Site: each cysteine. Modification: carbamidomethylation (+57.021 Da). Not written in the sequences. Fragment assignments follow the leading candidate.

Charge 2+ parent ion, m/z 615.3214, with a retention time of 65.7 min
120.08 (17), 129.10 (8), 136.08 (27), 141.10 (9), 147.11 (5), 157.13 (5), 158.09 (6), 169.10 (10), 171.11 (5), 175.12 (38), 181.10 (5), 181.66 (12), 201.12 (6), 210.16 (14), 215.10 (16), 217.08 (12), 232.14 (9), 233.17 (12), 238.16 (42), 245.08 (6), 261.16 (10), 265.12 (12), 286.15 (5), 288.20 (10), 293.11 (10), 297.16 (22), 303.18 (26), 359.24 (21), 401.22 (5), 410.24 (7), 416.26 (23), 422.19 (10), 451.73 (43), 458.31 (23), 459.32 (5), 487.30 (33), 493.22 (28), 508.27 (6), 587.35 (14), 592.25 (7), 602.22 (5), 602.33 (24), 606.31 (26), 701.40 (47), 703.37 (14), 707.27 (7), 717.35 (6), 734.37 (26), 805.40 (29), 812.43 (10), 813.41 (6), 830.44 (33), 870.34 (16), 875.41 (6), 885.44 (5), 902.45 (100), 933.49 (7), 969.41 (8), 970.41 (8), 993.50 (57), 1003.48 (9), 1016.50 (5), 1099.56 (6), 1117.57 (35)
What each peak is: y1+ (175.12); y3+ (422.19); y4+ (493.22); y5+ (606.31); y6+ (734.37); y7+ (805.40); y8+ (902.45); y8++ (451.73); b2+ (215.10); y1-NH3+ (158.09); internal-PAQ (297.16); internal-IPAQ (410.24)
Interpretation: VDIPAQIASCR [99%]
PTMs: only the fixed ones
Mass error: +3.9 ppm
Matched intensity: 33%
Bond coverage: 8 of 10
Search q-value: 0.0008
Protein: Ferrochelatase Che1 (che1, P71751)
Residues: 118-128

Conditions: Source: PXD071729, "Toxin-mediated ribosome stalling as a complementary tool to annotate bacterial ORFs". The sample under study is from Mycobacterium tuberculosis H37Rv. Digested with trypsin. MS/MS acquired on Orbitrap Eclipse.